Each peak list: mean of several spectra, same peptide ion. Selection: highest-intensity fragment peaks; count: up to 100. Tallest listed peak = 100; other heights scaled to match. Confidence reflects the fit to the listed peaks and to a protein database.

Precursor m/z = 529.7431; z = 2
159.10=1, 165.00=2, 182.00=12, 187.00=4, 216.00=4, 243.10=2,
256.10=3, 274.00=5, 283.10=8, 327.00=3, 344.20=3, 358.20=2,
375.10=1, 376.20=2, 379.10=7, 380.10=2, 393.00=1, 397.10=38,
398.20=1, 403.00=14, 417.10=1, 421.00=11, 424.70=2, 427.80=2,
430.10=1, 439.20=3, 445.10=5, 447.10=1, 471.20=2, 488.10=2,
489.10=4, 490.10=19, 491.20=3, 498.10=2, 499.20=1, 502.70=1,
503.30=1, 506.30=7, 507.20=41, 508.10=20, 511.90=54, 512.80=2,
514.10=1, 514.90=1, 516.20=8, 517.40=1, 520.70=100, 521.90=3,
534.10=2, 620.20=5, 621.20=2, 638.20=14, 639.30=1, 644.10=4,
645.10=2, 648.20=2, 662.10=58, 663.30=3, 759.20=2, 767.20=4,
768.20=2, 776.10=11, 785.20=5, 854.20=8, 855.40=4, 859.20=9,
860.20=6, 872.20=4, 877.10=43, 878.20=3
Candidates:
#1 DASFIQNTY | 99%
PTMs: none
Calculated mass: 1057.4716 Da
From protein: Vitellogenin-2 (VTG2, P02845)
Taxon: Gallus gallus
Fragment annotation: 182.00 y1 +Y | 283.10 y2 +T | 397.10 y3 +N | 638.20 y5 +IQ | 785.20 y6 +F | 872.20 y7 +S | 187.00 b2 +DA | 274.00 b3 +S | 421.00 b4 +F | 534.10 b5 +I | 662.10 b6 +Q | 776.10 b7 +N | 877.10 b8 +T | 379.10 y3-H2O | 620.20 y5-H2O | 767.20 y6-H2O | 854.20 y7-H2O | 256.10 b3-H2O | 403.00 b4-H2O | 516.20 b5-H2O | 644.10 b6-H2O | 759.20 b7-NH3 | 859.20 b8-H2O | 520.70 prec-H2O²⁺ | 398.20 y3 13C | 639.30 y5 13C | 878.20 b8 13C

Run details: Species sampled: Gallus gallus. Spectra were acquired by CID fragmentation. Fragment masses are of low resolution, good to about 0.5 m/z.